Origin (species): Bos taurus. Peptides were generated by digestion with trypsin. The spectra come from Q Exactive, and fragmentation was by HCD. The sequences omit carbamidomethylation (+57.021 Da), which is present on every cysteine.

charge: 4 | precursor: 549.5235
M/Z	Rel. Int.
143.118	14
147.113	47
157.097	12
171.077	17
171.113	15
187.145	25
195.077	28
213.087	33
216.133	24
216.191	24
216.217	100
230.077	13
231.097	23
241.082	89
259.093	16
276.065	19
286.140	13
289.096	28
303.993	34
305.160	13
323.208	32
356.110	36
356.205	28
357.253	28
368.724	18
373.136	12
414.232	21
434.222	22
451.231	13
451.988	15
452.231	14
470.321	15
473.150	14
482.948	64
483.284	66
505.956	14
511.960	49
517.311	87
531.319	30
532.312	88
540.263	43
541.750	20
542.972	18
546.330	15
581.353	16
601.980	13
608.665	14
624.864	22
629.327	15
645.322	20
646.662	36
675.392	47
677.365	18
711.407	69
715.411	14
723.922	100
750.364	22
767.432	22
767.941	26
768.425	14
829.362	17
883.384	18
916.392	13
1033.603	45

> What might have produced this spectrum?
EEDCQSPTSKPPKPEQPLK - 0.99

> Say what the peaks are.
  147.113 y1
  357.253 y3
  711.407 y6
  356.205 y6^2
  1033.603 y9
  517.311 y9^2
  581.353 y10^2
  624.864 y11^2
  675.392 y12^2
  723.922 y13^2
  482.948 y13^3
  767.432 y14^2
  511.960 y14^3
  259.093 b2
  715.411 y13-NH3^2
  241.082 b2-H2O
  356.110 b3-H2O
  231.097 a2
  216.133 int(SK)
  276.065 int(DC)
  286.140 int(SPT)
  289.096 int(CQ)
  323.208 int(KPP)
  414.232 int(PTSK)
  677.365 int(PPKPEQ)
  483.284 y13^3 M+1
  767.941 y14^2 M+1

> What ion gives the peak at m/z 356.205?
m/z: 356.205 | Ion: y6^2 | Description: the last 6 residues (PEQPLK), charge 2+

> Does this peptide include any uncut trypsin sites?
It has none.

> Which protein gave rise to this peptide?
Eukaryotic translation initiation factor 4B (EIF4B, F1MYS7), residues 459 to 477.

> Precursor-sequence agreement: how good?
The mass error is +3.3 ppm, as the calculated m/z is 549.5217.